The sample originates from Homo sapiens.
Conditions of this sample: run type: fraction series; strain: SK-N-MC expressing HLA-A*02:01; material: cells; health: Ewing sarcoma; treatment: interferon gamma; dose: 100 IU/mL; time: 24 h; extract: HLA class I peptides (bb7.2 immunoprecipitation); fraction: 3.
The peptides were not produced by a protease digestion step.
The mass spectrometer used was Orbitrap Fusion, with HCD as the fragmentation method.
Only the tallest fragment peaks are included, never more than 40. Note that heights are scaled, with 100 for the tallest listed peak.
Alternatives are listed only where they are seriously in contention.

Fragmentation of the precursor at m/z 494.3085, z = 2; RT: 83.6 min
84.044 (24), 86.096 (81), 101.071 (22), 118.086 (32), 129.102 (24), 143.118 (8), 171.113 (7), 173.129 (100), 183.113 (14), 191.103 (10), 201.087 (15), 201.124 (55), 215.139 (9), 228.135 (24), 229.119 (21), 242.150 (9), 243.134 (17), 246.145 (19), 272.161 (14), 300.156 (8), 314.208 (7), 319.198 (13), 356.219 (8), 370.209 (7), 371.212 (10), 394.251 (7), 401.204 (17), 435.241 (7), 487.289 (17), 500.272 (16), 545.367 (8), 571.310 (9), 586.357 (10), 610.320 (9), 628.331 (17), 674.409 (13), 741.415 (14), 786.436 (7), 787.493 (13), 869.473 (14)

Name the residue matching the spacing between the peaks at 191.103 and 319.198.
It works out to 128.095, which fits lysine (K) (residue mass 128.095).

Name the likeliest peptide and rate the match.
DILTLLKTA 0.85 or SLLEATKLL 0.10
The fragments do not clearly separate these candidates.

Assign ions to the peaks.
86.096: Imm-L/I, 191.103: y2, 201.124: a2, 229.119: b2, 314.208: a3, 319.198: y3, 545.367: y5
Further peaks fit a co-eluting peptide: SLAEVAGLQV/2 at m/z 493.78, with 118.086: y1, 246.145: y2, 272.161: b3, 401.204: b4, 487.289: y5, 500.272: b5, 571.310: b6, 586.357: y6, 628.331: b7, 741.415: b8, 786.436: y8, 869.473: b9